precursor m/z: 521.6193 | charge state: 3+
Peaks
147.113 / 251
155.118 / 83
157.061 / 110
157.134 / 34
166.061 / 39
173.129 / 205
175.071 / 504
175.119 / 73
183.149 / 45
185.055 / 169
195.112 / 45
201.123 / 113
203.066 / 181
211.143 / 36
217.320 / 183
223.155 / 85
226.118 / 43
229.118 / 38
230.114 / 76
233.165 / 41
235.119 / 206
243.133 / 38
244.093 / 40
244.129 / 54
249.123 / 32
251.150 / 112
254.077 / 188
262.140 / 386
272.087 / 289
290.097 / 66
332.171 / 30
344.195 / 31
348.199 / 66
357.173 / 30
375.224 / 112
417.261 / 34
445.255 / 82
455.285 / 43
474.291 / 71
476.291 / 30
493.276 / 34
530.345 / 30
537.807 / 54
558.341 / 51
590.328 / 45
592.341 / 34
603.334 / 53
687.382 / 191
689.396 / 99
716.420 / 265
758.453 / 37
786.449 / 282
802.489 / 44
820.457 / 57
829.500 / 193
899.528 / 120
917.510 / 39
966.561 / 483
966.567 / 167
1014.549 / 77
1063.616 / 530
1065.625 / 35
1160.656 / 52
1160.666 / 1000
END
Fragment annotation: y1+ (147.113), internal-SL-CO (173.129), a2+ (175.071), internal-LP-CO (183.149), b2-H2O+ (185.055), internal-PP (195.112), internal-SL (201.123), b2+ (203.066), internal-LP (211.143), internal-HI-CO (223.155), internal-EV (229.118), internal-PH (235.119), internal-LE (243.133), y2-H2O+ (244.129), internal-HI (251.150), y2+ (262.140), b3-H2O+ (272.087), b3+ (290.097), internal-PPH (332.171), y3+ (375.224), internal-LPPH (445.255), internal-ILEV (455.285), y4+ (474.291), internal-HILE (493.276), internal-PPHIL (558.341), internal-PHILE (590.328), y5+ (603.334), internal-PPHILE (687.382), internal-PHILEV (689.396), y6+ (716.420), y7+ (829.500), y8+ (966.561), y9+ (1063.616), y10+ (1160.666)
Proposed peptide: DSSLPPHILEVIDK - 99%
Cleavages seen: 12 of 13
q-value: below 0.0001
Protein match: Probable ATP-dependent RNA helicase DDX23 (DDX23, Q9BUQ8)
Location: 395-408
Precursor neutral mass: 1561.836 Da
Order not shown by the fragments: D1-S2

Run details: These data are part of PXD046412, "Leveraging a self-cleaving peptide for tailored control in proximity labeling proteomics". Sample source (organism): Homo sapiens. Sample details: material: cells; extract: streptavidin pull-down of biotinylated proteins. The peptides result from digestion with trypsin. Spectra from Q Exactive HF. Where isotope peaks gave a fragment's charge, it was converted to its singly charged m/z.